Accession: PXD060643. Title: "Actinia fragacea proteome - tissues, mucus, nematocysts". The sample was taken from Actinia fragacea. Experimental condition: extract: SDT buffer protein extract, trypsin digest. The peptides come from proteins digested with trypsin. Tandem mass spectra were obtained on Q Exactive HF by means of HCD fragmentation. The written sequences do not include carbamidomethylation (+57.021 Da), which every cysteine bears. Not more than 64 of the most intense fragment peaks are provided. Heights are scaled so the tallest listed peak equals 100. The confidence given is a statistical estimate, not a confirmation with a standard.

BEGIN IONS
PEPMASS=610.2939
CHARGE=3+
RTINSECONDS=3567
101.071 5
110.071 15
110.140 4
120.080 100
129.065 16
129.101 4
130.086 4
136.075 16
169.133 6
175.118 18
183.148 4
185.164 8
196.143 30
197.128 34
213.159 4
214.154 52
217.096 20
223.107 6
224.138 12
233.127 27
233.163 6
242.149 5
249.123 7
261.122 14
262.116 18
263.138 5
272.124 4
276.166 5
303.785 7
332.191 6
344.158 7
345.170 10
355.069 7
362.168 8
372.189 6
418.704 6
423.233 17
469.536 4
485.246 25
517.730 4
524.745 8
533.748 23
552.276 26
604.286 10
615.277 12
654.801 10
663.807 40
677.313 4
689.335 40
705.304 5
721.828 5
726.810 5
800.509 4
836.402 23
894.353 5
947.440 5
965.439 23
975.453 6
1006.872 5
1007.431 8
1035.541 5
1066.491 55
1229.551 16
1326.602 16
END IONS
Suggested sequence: QIFNPYTEFHEFTR
Estimated confidence: 99%
Mods: none | Mass error: +1.0 ppm | Intensity explained: 75% | Protein: EF-hand domain-containing protein D2-like (LOC116296524, A0A6P8HVH6) | Position in protein: 30-43
Fragment matches: a1 at 101.07, immonium H at 110.07, immonium F at 120.08, immonium Y at 136.08, y1 at 175.12, a2 at 214.15, b2-H2O at 224.14, int PY-CO at 233.13, b2 at 242.15, int FT at 249.12, int PY at 261.12, int FN at 262.12, y2 at 276.17, int PYT-H2O at 344.16, y5++ at 345.17, int PYT at 362.17, b3-NH3 at 372.19, y6++ at 418.70, y3 at 423.23, b4-H2O at 485.25, y8-H2O++ at 524.75, y8++ at 533.75, y4 at 552.28, precursor-H2O+++ at 604.29, y9++ at 615.28, y10-H2O++ at 654.80, y10++ at 663.81, y5 at 689.34, y6 at 836.40, y7-H2O at 947.44, y7 at 965.44, b8-H2O at 975.45, y8 at 1066.49, y9 at 1229.55, y10 at 1326.60